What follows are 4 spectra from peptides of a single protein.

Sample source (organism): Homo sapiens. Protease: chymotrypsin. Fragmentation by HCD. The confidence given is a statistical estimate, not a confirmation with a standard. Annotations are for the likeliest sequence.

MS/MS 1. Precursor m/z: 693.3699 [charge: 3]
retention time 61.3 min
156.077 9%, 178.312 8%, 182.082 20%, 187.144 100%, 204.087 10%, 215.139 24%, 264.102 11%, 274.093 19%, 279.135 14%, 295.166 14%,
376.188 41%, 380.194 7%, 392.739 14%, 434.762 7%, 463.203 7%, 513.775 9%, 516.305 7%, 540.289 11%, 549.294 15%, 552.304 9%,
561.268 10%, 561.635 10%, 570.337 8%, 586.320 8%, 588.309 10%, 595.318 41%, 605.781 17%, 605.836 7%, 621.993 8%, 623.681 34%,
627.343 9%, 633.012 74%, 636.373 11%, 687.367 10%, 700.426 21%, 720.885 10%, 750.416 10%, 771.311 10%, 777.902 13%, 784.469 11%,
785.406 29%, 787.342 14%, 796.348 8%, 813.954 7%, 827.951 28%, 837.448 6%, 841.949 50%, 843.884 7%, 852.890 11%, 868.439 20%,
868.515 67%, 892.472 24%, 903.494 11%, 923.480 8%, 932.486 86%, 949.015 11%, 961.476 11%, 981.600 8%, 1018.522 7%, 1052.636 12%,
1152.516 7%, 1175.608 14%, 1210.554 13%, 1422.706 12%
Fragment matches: 182.082 -> y1, 187.144 -> a2, 215.139 -> b2, 295.166 -> y2, 376.188 -> internal LDF, 380.194 -> internal LHE, 392.739 -> b7++, 561.268 -> y4, 588.309 -> b10++, 621.993 -> y15+++, 687.367 -> precursor-H2O+++, 750.416 -> b13-H2O++, 784.469 -> b7, 827.951 -> b14++, 868.439 -> y14++, 892.472 -> b15++, 903.494 -> y7, 923.480 -> y15-H2O++, 932.486 -> y15++, 949.015 -> b16++, 1018.522 -> y8, 1175.608 -> b10
Best candidate: TIKGRLDFEDTKLHEIY [99%]

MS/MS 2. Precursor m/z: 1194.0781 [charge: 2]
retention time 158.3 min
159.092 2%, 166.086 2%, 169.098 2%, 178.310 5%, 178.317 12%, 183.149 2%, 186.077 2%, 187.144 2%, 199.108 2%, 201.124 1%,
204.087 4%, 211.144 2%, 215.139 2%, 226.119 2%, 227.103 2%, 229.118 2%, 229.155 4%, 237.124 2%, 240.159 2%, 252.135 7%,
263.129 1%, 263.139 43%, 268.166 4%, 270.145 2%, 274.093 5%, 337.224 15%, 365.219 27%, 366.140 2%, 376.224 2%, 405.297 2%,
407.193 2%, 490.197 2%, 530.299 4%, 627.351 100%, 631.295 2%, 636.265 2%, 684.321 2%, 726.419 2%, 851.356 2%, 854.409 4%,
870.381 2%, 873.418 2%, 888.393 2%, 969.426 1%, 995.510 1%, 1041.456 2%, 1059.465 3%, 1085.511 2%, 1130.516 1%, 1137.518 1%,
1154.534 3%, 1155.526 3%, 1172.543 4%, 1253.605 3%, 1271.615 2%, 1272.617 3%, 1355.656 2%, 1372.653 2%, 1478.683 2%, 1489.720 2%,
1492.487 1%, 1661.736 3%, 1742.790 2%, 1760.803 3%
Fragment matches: 166.086 -> y1, 169.098 -> b2-H2O, 183.149 -> internal LP-CO, 201.124 -> internal VT, 211.144 -> internal LP, 229.118 -> internal DL, 252.135 -> internal PPG, 263.139 -> y2, 268.166 -> internal PGL, 270.145 -> b3-H2O, 365.219 -> internal PPGL, 376.224 -> y3, 490.197 -> internal VTC(cam)E, 530.299 -> y5, 627.351 -> y6, 631.295 -> b6, 684.321 -> b7-H2O, 726.419 -> y7, 870.381 -> b9-H2O, 888.393 -> b9, 1041.456 -> b11-H2O, 1059.465 -> b11, 1154.534 -> b12-H2O, 1155.526 -> b12-NH3, 1172.543 -> b12, 1253.605 -> b13-H2O, 1271.615 -> b13, 1272.617 -> b13 13C, 1372.653 -> b14, 1661.736 -> b16, 1742.790 -> b17-H2O, 1760.803 -> b17
Best candidate: SVTDLDAGENGLVTC(cam)EVPPGLPF [99%]

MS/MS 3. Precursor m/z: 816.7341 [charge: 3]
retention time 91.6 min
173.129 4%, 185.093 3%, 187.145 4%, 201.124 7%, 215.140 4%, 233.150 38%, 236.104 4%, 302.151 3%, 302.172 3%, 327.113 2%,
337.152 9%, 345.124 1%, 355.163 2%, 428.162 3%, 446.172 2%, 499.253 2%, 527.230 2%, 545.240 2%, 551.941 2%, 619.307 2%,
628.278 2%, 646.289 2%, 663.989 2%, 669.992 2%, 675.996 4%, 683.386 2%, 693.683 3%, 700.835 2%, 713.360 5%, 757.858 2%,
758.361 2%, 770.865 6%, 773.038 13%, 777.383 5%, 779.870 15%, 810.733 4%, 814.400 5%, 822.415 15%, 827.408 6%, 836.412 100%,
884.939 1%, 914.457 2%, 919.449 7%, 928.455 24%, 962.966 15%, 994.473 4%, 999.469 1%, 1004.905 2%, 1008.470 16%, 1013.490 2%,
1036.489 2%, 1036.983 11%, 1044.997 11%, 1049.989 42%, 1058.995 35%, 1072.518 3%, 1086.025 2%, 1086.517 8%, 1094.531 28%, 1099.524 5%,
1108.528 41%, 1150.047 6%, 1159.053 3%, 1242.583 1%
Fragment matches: 173.129 -> internal TV-CO, 185.093 -> internal PS, 201.124 -> internal TV, 215.140 -> y2-H2O, 233.150 -> y2, 302.172 -> internal TVT, 327.113 -> internal PSC(cam)-H2O, 345.124 -> internal PSC(cam), 446.172 -> internal PSC(cam)T, 545.240 -> internal PSC(cam)TV, 646.289 -> internal PSC(cam)TVT, 700.835 -> b11++, 713.360 -> b6, 770.865 -> b13-H2O++, 777.383 -> y7, 779.870 -> b13++, 810.733 -> precursor-H2O+++, 827.408 -> b14-H2O++, 836.412 -> b14++, 884.939 -> b15++, 919.449 -> b16-H2O++, 928.455 -> b16++, 999.469 -> b17-H2O++, 1008.470 -> b17++, 1049.989 -> b18-H2O++, 1058.995 -> b18++, 1099.524 -> b19-H2O++, 1108.528 -> b19++, 1150.047 -> b20-H2O++, 1159.053 -> b20++
Best candidate: VNDRLDREELC(cam)GTLPSC(cam)TVTL [99%]

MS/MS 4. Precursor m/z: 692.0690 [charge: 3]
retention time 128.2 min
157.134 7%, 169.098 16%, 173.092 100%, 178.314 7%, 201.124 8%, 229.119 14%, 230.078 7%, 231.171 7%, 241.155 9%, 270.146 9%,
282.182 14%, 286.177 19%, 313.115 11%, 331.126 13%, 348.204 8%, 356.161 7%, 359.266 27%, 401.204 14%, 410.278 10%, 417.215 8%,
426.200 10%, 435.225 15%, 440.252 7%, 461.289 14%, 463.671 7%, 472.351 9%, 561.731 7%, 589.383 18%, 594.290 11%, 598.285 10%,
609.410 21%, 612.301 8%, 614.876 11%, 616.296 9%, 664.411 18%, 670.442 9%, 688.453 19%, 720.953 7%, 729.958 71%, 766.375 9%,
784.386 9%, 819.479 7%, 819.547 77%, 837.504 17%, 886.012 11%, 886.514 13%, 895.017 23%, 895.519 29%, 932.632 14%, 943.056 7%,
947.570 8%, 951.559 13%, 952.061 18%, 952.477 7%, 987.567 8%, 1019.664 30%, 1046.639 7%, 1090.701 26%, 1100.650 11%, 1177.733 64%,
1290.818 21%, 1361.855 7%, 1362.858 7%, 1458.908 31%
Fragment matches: 169.098 -> internal PA, 173.092 -> b2, 201.124 -> internal LS, 229.119 -> internal LD, 230.078 -> internal DGG, 231.171 -> y2, 270.146 -> internal TPA, 282.182 -> internal PAL, 286.177 -> b3, 331.126 -> internal DGGT, 348.204 -> internal PIH, 359.266 -> y3, 401.204 -> b4, 410.278 -> y7++, 440.252 -> internal PALSA, 461.289 -> internal LPIH, 472.351 -> y4, 589.383 -> internal PIHIK, 598.285 -> b7-H2O, 609.410 -> y5, 616.296 -> b7, 688.453 -> internal PIHIKV, 720.953 -> y14-H2O++, 729.958 -> y14++, 766.375 -> b9-H2O, 784.386 -> b9, 819.547 -> y7, 837.504 -> y17++, 886.012 -> y18-H2O++, 886.514 -> y18-H2O++ 13C, 895.017 -> y18++, 895.519 -> y18++ 13C, 932.632 -> y8, 951.559 -> y19++, 952.061 -> y19++ 13C, 1019.664 -> y9, 1090.701 -> y10, 1177.733 -> y11, 1290.818 -> y12, 1361.855 -> y13, 1362.858 -> y13 13C, 1458.908 -> y14
Best candidate: TALDGGTPALSASLPIHIKVL [99%]

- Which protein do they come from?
  Protocadherin gamma-C3 (PCDHGC3, Q9UN70).

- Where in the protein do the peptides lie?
  VNDRLDREELCGTLPSCTVTL (88-108), TALDGGTPALSASLPIHIKVL (215-235), TIKGRLDFEDTKLHEIY (305-321), SVTDLDAGENGLVTCEVPPGLPF (375-397).

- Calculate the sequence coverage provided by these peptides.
  Covered residues: 82/934 (9%).